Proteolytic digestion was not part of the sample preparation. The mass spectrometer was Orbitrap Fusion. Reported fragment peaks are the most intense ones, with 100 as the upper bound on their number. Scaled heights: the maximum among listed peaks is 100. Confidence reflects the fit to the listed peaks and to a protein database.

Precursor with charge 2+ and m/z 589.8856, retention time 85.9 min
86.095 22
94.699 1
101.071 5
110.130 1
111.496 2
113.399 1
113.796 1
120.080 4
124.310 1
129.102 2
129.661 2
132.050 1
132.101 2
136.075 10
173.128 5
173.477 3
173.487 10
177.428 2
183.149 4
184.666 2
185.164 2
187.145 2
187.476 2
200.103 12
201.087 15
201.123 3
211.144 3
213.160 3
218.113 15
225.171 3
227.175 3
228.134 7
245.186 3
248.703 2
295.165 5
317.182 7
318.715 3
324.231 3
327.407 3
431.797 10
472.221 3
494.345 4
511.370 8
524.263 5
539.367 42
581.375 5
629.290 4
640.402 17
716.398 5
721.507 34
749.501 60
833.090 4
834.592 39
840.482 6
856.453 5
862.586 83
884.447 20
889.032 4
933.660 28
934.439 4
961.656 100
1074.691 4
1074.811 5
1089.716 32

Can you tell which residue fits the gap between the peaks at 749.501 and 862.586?
Difference 113.085, in line with leucine or isoleucine (L/I) (residue mass 113.084).

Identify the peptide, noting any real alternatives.
RLLGVPIIVQA (prob. 0.99)

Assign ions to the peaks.
- y2+, 218.11
- y3+, 317.18
- y6+, 640.40
- b5+, 539.37
- b6++, 318.72
- b7+, 749.50
- b8+, 862.59
- b8++, 431.80
- b9+, 961.66
- b10+, 1089.72
- y2-H2O+, 200.10
- y2-NH3+, 201.09
- a5+, 511.37
- a7+, 721.51
- a8+, 834.59
- a9+, 933.66
- prec-NH3++, 581.38
- int. PI-CO, 183.15
- int. IV-CO, 185.16
- int. PI, 211.14
- int. IV, 213.16
- int. LL, 227.18
- int. VQ, 228.13
- int. PII, 324.23
- L/I immonium, 86.10
- Q immonium, 101.07

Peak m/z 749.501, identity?
The signal at m/z 749.501 corresponds to b7+, namely the first 7 residues (RLLGVPI), charge 1+.

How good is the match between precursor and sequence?
By calculation the m/z is 589.8846, which means an error of +1.7 ppm.